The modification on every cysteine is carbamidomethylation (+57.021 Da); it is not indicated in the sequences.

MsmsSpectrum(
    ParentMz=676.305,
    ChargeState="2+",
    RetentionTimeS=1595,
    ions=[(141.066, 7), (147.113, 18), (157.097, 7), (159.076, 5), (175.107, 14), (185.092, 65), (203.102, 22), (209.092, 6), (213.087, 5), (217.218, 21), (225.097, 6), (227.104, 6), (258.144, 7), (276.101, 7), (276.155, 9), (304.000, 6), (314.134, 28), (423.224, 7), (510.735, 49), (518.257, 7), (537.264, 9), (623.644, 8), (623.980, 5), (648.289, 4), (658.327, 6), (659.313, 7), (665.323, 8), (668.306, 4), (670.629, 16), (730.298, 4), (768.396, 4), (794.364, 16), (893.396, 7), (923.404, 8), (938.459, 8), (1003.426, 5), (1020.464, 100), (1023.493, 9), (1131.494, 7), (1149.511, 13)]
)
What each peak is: 147.113 y1+ | 276.155 y2+ | 423.224 y3+ | 537.264 y4+ | 665.323 y5+ | 794.364 y6+ | 923.404 y7+ | 1020.464 y8+ | 510.735 y8++ | 1149.511 y9+ | 203.102 b2+ | 258.144 y2-H2O+ | 1003.426 y8-NH3+ | 1131.494 y9-H2O+ | 185.092 b2-H2O+ | 314.134 b3-H2O+ | 175.107 a2+ | 209.092 int. EP-H2O | 227.104 int. EP
Best match: TTEPEEQNFEK (0.99)
Mods: none | Calculated monoisotopic mass: 1350.5939 Da | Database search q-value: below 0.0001 | From protein: Elongin-A (ELOA, F6R5L6) | Protein's organism: Bos taurus | Residues the ladder does not order: none

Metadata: Species: Bos taurus. Proteolytic enzyme: trypsin. The spectra come from Q Exactive, and fragmentation was by HCD.